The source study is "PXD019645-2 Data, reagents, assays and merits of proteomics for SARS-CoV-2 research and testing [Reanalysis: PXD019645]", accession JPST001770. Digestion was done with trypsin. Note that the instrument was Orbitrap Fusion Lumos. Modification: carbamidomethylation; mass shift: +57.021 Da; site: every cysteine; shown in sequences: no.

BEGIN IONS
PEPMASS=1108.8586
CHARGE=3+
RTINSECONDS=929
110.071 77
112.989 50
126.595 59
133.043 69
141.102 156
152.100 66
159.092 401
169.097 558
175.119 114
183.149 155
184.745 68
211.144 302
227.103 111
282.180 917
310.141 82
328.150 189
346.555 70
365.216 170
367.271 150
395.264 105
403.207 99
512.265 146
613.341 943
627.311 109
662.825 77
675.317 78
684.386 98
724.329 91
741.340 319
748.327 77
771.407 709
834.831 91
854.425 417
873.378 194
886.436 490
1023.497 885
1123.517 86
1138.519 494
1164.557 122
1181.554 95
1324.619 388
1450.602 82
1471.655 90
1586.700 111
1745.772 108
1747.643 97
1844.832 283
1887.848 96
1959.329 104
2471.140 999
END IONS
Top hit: IPALTENDPETWIVCNFSVDHDSAPLNNR (99%)
Modified residues: only the fixed ones; Formula: C144H218N40O49S; Calculated monoisotopic mass: 3323.5517 Da; Mass error: +0.7 ppm; Share of listed intensity explained: 84%; Cleavages seen: 16 of 28; Observed mass: 3323.554 Da; Order taken from the database: I1-P2, T5-D8, P9-T11, W12-I13, C15-F17, S18-V19, P25-L26
Explained peaks: 110.071 H immonium, 133.043 C(cam) immonium, 141.102 int PA-CO, 159.092 W immonium, 169.097 int PA, 175.119 y1, 183.149 a2, 211.144 b2, 227.103 int PE, 282.180 b3, 310.141 int PET-H2O, 328.150 int PET, 367.271 a4, 395.264 b4, 403.207 y3, 613.341 y5, 627.311 int PETWI, 662.825 y12^2+, 684.386 y6, 771.407 y7, 854.425 b8, 873.378 y15^2+, 886.436 y8, 1023.497 y9, 1138.519 y10, 1164.557 b11-NH3, 1181.554 b11, 1324.619 y12, 1745.772 y15, 1844.832 y16, 2471.140 y21